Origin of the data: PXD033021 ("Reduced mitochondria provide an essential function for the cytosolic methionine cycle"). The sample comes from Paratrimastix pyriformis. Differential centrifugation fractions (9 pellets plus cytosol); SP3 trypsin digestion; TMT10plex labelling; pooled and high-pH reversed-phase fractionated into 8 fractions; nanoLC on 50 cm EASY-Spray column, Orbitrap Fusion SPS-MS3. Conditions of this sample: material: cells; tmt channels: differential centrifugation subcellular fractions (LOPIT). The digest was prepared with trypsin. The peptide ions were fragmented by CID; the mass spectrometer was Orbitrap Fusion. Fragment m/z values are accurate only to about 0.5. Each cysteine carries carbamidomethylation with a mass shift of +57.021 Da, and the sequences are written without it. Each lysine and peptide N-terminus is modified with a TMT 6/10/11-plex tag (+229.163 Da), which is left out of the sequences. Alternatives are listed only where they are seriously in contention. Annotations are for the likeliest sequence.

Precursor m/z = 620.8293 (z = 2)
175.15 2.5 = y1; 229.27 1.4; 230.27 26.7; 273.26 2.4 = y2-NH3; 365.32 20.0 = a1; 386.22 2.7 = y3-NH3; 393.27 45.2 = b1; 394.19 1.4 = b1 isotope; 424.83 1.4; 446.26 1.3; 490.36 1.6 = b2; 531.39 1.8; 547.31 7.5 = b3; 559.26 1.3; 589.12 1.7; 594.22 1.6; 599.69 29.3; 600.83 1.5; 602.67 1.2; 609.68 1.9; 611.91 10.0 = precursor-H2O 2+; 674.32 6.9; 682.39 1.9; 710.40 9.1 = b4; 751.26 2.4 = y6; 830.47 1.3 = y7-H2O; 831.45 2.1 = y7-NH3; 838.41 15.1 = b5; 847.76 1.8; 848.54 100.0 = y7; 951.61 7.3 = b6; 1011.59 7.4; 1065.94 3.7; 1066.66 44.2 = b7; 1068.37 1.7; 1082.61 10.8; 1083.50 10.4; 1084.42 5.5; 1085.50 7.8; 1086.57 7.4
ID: YPGYQLDR 99%
PTMs: only the fixed ones
Formula: C54[13C]4H86N13[15N]O16
Theoretical neutral mass: 1239.6451 Da
Intensity explained: 67%
Bond coverage: 7 of 7
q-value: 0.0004
Species: Paratrimastix pyriformis
Neutral mass: 1239.644 Da